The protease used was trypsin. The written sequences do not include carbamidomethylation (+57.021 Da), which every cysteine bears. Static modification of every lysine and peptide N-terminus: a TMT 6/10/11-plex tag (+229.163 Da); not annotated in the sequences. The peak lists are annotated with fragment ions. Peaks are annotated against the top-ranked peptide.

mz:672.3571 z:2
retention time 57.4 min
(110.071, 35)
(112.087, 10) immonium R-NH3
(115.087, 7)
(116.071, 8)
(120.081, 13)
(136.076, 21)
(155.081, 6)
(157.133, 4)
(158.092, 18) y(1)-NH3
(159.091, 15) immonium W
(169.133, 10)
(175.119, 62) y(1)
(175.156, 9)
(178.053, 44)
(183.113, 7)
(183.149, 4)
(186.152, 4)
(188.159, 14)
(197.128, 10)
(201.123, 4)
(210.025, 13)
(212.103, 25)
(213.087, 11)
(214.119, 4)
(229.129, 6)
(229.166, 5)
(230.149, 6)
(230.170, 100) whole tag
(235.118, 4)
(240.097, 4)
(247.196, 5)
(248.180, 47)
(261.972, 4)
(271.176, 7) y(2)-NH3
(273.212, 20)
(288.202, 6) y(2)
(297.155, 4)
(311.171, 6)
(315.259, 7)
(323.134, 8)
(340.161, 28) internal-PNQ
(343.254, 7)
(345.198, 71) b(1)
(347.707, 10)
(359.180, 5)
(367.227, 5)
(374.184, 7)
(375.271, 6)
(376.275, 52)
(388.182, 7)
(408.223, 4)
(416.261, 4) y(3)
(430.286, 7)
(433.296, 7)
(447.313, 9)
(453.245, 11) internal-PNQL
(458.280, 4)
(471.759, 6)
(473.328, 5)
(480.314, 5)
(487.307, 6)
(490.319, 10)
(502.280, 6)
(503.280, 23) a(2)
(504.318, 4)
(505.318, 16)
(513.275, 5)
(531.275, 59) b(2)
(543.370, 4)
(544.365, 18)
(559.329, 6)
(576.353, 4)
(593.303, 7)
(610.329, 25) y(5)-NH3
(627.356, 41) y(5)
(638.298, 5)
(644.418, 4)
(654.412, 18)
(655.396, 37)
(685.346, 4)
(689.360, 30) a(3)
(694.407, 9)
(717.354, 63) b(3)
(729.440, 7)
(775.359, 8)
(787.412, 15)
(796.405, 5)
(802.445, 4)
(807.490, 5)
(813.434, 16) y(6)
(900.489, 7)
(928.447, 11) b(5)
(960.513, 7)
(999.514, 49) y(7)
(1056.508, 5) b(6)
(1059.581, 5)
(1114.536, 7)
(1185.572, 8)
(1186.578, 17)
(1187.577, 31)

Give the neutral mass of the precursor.
The expression (m/z − 1.00728) × 2 evaluates to 1342.700 Da.

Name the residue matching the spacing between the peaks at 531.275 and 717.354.
Taking the difference yields 186.079, in agreement with tryptophan (W), residue mass 186.079.

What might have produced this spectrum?
1. DWWPNQLR (99%)

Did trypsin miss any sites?
It has none.

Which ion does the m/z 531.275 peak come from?
The identity of the m/z 531.275 peak is b(2): the first 2 residues (DW), charge 1+.